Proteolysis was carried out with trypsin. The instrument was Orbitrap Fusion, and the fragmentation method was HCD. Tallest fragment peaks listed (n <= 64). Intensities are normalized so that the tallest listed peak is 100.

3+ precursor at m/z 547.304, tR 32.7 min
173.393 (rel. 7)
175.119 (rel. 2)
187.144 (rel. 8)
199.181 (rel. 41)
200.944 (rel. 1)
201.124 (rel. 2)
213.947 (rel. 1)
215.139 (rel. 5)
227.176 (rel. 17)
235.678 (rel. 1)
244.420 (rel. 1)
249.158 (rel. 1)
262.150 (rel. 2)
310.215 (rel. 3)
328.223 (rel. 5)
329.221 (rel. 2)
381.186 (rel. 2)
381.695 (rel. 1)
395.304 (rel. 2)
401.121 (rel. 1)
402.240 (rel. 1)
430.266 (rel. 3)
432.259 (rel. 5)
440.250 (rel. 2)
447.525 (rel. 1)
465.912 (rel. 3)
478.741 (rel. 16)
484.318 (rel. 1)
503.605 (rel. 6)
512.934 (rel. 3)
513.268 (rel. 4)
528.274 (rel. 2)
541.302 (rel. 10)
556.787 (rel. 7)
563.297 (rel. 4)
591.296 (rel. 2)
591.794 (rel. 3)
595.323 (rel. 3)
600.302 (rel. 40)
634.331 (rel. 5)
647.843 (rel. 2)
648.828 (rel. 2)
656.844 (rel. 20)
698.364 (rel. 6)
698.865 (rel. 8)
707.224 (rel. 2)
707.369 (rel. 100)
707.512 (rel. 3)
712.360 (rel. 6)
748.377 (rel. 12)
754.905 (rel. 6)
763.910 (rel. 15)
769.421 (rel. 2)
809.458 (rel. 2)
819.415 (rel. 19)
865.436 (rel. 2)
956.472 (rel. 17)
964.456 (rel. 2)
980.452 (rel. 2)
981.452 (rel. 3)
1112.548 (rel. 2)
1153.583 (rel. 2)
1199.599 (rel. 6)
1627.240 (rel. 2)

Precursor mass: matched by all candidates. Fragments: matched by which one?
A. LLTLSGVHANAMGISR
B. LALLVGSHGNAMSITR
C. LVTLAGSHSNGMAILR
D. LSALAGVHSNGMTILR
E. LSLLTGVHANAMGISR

Final answer: A, LLTLSGVHANAMGISR. The b and y ion matches total 18 for A, 2 for B, 2 for C, 3 for D and 14 for E.

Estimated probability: 0.99
Fragment matches:
y1	175.119
y2	262.150
y4	432.259
y5	563.297
y6	634.331
y7	748.377
y8	819.415
y9	956.472
y9++	478.741
y10++	528.274
y11++	556.787
y12	1199.599
y12++	600.302
y13++	656.844
y14++	707.369
y15++	763.910
b2	227.176
b3	328.223
y12-H2O++	591.296
y12-NH3++	591.794
y13-H2O++	647.843
y14-H2O++	698.364
y15-H2O++	754.905
b3-H2O	310.215
b8-H2O++	402.240
a2	199.181
precursor-H2O+++	541.302
LT-CO internal	187.144
LS internal	201.124
LT internal	215.139
SGVH internal	381.186
y14-H2O++ 13C	698.865